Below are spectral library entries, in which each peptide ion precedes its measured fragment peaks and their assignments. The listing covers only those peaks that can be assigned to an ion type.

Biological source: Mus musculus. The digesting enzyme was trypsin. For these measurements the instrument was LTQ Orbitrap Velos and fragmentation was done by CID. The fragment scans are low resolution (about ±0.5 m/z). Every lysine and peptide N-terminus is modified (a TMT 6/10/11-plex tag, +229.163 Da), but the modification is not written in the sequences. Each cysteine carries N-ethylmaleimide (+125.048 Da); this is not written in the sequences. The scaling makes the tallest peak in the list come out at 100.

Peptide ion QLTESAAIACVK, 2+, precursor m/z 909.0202
pk 358.27 31 (b(1))
pk 376.36 60 (y(1))
pk 471.38 40 (b(2))
pk 701.49 58 (b(4))
pk 703.40 53 (y(3))
pk 704.38 32 (y(3) isotope)
pk 774.44 100 (y(4))
pk 859.40 46 (b(6))
pk 887.74 90 (y(5))
pk 930.47 64 (b(7))
pk 958.57 39 (y(6))
pk 1029.61 28 (y(7))
pk 1043.56 46 (b(8))
pk 1114.66 34 (b(9))
pk 1116.65 42 (y(8))
pk 1442.72 35 (y(11)-NH3)
Assignment confidence: 99%

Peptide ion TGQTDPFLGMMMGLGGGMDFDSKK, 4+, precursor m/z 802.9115
pk 376.29 15 (y(1))
pk 542.10 8 (y(5)^2+)
pk 693.49 45 (y(8)^2+)
pk 722.14 80 (y(9)^2+)
pk 732.49 7 (b(5))
pk 750.59 100 (y(10)^2+)
pk 770.59 26 (b(12)^2+)
pk 794.28 11 (y(18)^3+)
pk 835.31 14 (y(12)^2+)
pk 855.27 13 (b(14)^2+)
pk 884.14 47 (b(15)^2+)
pk 900.83 11 (y(13)^2+)
pk 912.63 25 (b(16)^2+)
pk 948.49 11 (a(7))
pk 966.65 6 (y(14)^2+)
pk 976.34 9 (b(7))
pk 1006.88 12 (b(18)^2+)
pk 1060.67 8 (y(16)^2+)
pk 1089.54 9 (b(8))
pk 1277.59 7 (b(10))
pk 1278.62 7 (b(10) isotope)
Assignment confidence: 99%

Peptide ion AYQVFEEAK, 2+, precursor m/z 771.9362
pk 301.21 28 (b(1))
pk 376.28 32 (y(1))
pk 436.21 15 (a(2))
pk 447.28 68 (y(2))
pk 464.31 33 (b(2))
pk 576.38 59 (y(3))
pk 592.30 83 (b(3))
pk 691.38 64 (b(4))
pk 705.32 35 (y(4))
pk 763.08 67 (parent-H2O^2+)
pk 838.38 33 (b(5))
pk 852.45 100 (y(5))
pk 853.48 20 (y(5) isotope)
pk 951.53 64 (y(6))
pk 952.49 15 (y(6) isotope)
pk 967.43 59 (b(6))
pk 968.51 15 (b(6) isotope)
pk 1062.52 17 (y(7)-NH3)
pk 1079.54 44 (y(7))
pk 1096.57 72 (b(7))
pk 1097.46 18 (b(7) isotope)
pk 1167.52 42 (b(8))
pk 1242.58 47 (y(8))
pk 1243.64 12 (y(8) isotope)
Assignment confidence: 99%

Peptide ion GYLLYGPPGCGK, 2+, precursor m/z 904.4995
pk 376.31 8 (y(1))
pk 422.29 11 (a(2))
pk 433.39 12 (y(2))
pk 450.29 28 (b(2))
pk 535.41 14 (a(3))
pk 563.36 66 (b(3))
pk 564.37 30 (b(3) isotope)
pk 648.39 11 (a(4))
pk 661.39 8 (y(3))
pk 676.42 81 (b(4))
pk 718.38 20 (y(4))
pk 719.43 10 (y(4) isotope)
pk 811.45 23 (a(5))
pk 815.41 34 (y(5))
pk 839.47 92 (b(5))
pk 896.50 52 (b(6))
pk 912.48 55 (y(6))
pk 969.43 100 (y(7))
pk 1132.48 58 (y(8))
pk 1245.52 20 (y(9))
Assignment confidence: 99%